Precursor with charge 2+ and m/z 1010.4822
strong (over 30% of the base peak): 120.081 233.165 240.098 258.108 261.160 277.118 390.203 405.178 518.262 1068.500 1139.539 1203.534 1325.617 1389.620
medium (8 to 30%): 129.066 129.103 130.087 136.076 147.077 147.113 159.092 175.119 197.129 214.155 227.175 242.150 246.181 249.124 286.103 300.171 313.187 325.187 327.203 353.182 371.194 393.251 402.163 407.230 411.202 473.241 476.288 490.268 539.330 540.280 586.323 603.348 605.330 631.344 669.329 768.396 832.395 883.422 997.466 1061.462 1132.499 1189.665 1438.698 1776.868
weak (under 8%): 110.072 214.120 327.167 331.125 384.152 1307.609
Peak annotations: 147.113: y1 +K, 246.181: y2 +V, 393.251: y3 +F, 540.280: y4 +M[Oxidation], 669.329: y5 +E, 832.395: y6 +Y, 1061.462: y8 +ND, 1132.499: y9 +A, 1203.534: y10 +A, 1389.620: y11 +W, 261.160: b2 +LF, 390.203: b3 +E, 518.262: b4 +Q, 631.344: b5 +I, 129.103: y1-H2O, 130.087: y1-NH3, 476.288: y4-CH4SO, 605.330: y5-CH4SO, 768.396: y6-CH4SO, 883.422: y7-CH4SO, 997.466: y8-CH4SO, 1068.500: y9-CH4SO, 1139.539: y10-CH4SO, 1325.617: y11-CH4SO, 1438.698: y12-CH4SO, 233.165: a2, 490.268: a4, 603.348: a5, 214.155: int QI-CO, 240.098: int EQ-H2O, 242.150: int QI, 249.124: int FE-CO, 258.108: int EQ, 277.118: int FE, 300.171: int IW, 353.182: int EQI-H2O, 371.194: int EQI, 405.178: int FEQ, 120.081: F immonium, 136.076: Y immonium, 159.092: W immonium
Candidate: LFEQIWAANDYEM[Oxidation]FVK
ID confidence: near certain
Mods: oxidation on M13; Calculated mass: 2018.9448 Da; Intensity explained: 81%; Measured neutral mass: 2018.950 Da

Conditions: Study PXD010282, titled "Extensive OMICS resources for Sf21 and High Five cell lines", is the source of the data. The study covers Spodoptera frugiperda and Trichoplusia ni. Conditions of this sample: strain: Sf21; material: cells; extract: tryptic peptides, high pH reversed-phase prefractionated; method: MaxQuant Andromeda peak list, HCD FTMS. Protease used: trypsin. Fragment peaks have been charge-reduced to 1+ wherever their charge could be determined.